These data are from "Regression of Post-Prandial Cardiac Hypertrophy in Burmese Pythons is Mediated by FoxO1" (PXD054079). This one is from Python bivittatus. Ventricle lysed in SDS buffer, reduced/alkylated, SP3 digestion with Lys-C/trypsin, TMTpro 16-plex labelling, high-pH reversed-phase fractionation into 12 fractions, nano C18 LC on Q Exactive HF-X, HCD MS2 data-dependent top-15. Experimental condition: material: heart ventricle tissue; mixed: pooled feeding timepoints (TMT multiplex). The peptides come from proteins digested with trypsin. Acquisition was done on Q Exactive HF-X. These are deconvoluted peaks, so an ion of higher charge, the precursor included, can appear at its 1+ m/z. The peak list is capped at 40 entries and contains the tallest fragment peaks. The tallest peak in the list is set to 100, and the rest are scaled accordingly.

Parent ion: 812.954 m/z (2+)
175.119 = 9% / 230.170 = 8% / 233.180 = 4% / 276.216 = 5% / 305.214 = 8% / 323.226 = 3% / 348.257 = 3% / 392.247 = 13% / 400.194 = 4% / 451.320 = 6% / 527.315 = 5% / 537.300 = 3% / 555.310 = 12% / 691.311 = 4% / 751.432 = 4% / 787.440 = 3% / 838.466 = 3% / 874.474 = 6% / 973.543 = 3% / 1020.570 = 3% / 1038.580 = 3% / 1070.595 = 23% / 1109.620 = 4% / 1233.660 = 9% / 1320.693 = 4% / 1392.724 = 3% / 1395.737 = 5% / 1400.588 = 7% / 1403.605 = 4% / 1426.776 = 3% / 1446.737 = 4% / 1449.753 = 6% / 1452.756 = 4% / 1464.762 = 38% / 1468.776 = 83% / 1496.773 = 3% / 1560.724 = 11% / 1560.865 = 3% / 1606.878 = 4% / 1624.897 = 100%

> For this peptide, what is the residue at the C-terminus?
Arginine, R.

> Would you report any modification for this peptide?
Yes. Modification list: a TMTpro tag on the N-terminus.

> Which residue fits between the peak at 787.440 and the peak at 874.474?
A residue mass of 87.032, that of serine (S), matches the observed gap of 87.034.

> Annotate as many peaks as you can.
y1 +R 175.119
y7 787.440
y8 +S 874.474
y9 +V 973.543
y10 +P 1070.595
y11 +Y 1233.660
b1 +[TMTpro]-S 392.247
b2 +Y 555.310
b4 +PV 751.432
b5 +S 838.466
b7 +SL 1038.580
b8 +A 1109.620
y3-NH3 400.194
b2-H2O 537.300
b7-H2O 1020.570
a2 527.315
parent 1624.897
whole tag 305.214

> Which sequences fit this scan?
[TMTpro]-SYPVSSLAVNQR (confidence 99%)